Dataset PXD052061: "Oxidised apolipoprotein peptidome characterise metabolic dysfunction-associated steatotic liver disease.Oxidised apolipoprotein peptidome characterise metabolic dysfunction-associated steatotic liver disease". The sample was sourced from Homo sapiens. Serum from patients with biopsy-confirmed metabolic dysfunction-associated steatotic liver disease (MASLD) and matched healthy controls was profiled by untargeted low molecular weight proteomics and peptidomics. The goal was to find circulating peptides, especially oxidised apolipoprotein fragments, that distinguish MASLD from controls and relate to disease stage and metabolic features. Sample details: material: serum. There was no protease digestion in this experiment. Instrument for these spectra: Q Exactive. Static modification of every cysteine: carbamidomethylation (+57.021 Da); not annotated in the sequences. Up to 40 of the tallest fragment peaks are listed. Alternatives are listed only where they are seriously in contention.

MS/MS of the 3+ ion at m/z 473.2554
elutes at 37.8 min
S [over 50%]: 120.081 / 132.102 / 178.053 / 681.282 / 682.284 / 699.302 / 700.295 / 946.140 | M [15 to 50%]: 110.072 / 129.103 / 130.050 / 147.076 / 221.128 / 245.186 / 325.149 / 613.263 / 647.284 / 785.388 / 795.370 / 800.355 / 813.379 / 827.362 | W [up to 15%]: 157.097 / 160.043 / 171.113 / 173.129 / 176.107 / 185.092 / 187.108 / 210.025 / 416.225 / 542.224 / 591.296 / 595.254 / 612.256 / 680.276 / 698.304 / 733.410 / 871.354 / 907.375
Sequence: SPLFMGKVVNPTQ, 60%
Identified fragments:
- imm F, 120.081
- y1, 147.076
- y1-NH3, 130.050
- b2, 185.092
- a2, 157.097